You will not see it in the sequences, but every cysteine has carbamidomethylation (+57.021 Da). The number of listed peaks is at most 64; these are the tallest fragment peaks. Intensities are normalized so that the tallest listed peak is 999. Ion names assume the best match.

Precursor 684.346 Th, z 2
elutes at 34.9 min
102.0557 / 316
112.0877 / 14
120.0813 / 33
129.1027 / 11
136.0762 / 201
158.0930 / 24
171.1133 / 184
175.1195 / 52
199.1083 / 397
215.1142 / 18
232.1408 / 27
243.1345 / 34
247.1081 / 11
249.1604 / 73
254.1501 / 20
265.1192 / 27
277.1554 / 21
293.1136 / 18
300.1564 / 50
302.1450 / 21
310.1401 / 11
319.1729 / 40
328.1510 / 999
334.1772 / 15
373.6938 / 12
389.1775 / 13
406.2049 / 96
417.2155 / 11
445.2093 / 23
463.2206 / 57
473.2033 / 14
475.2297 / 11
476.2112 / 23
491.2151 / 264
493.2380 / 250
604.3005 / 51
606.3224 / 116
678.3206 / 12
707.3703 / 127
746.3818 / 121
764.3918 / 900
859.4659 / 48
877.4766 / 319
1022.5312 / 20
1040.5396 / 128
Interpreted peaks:
463.2206: y4
1022.5312: y9
199.1083: b2
606.3224: b5
129.1027: y1-H2O
445.2093: y4-H2O
171.1133: a2
102.0557: E immonium
120.0813: F immonium
Call: TPFIFAEVNSDK
Assignment confidence: possible, 50%
Other possibilities: LSGSFWRGTGSGR - unlikely, 25%
More than one peptide fits the precursor and some of the fragments.
Measured neutral mass: 1366.677 Da

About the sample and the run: Peptides were produced with trypsin as the protease. Instrument: Q Exactive HF (fragmentation by HCD).